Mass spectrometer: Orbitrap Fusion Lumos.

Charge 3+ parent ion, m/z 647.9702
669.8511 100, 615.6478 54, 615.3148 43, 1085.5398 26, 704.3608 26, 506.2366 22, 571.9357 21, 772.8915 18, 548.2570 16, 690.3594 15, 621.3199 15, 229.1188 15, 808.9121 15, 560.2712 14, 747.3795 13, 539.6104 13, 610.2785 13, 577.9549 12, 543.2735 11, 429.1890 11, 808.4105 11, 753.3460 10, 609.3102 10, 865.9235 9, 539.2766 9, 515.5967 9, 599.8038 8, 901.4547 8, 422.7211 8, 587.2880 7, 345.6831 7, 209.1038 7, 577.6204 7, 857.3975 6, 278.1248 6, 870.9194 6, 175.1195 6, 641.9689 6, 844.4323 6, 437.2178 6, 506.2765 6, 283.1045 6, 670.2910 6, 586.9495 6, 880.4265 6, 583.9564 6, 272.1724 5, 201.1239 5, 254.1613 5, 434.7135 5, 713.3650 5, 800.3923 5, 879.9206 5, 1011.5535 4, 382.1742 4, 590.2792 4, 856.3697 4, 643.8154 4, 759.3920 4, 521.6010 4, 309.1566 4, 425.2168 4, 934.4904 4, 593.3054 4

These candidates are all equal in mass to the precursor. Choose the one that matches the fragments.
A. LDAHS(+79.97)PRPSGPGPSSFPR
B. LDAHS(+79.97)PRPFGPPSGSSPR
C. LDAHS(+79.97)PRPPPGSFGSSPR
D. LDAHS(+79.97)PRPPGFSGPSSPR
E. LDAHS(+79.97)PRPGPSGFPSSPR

Candidate A: LDAHS(+79.97)PRPSGPGPSSFPR. Matched b and y ions stand at 18 for A, 12 for B, 11 for C, 11 for D and 15 for E.

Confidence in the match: 0.99
Labelled peaks: 175.1195 y1, 201.1239 a2, 209.1038 AH internal, 229.1188 b2, 254.1613 y2-18, 272.1724 y2, 309.1566 GPGP internal, 345.6831 y6(2+), 422.7211 y8(2+), 429.1890 b7(2+), 437.2178 b4, 506.2366 b5-98, 506.2765 y4, 543.2735 y11(2+), 548.2570 y15(3+), 571.9357 y16(3+), 593.3054 y5, 610.2785 y17(3+), 615.3148 parent-98(3+), 615.6478 parent-98(3+) iso1, 621.3199 y12(2+), 641.9689 parent-18(3+), 669.8511 y13(2+), 690.3594 y6, 704.3608 y14-98(2+), 747.3795 y7, 753.3460 y14(2+), 759.3920 b7-98, 772.8915 y15-98(2+), 808.4105 y16-98(2+), 808.9121 y16-98(2+) iso1, 844.4323 y8, 865.9235 y17-98(2+), 901.4547 y9, 1085.5398 y11